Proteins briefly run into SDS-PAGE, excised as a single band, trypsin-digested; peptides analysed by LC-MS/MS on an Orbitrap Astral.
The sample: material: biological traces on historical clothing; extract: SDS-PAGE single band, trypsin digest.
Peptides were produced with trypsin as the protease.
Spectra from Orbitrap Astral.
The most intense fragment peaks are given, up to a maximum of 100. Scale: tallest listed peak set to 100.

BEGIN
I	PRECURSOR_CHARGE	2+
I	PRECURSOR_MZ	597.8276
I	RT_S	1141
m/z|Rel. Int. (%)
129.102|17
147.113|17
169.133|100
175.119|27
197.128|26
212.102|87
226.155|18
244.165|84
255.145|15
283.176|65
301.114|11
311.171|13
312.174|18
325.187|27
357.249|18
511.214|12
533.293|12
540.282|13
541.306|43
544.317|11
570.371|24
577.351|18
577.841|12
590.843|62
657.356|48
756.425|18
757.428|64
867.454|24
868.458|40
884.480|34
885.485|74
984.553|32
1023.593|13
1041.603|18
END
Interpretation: GGPVQVNGELPK
ID confidence: almost certain, 99%
Molecular formula: C52H87N15O17
Precursor error: +0.2 ppm
Explained intensity: 43%
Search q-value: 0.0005
Annotation: 212.102 = b3, 244.165 = y2, 283.176 = a4, 657.356 = y6, 884.480 = y8, 325.187 = internal PVQ, 867.454 = y8-NH3, 357.249 = y3, 756.425 = y7, 226.155 = y2-H2O, 147.113 = y1, 129.102 = y1-H2O, 311.171 = b4, 301.114 = internal NGE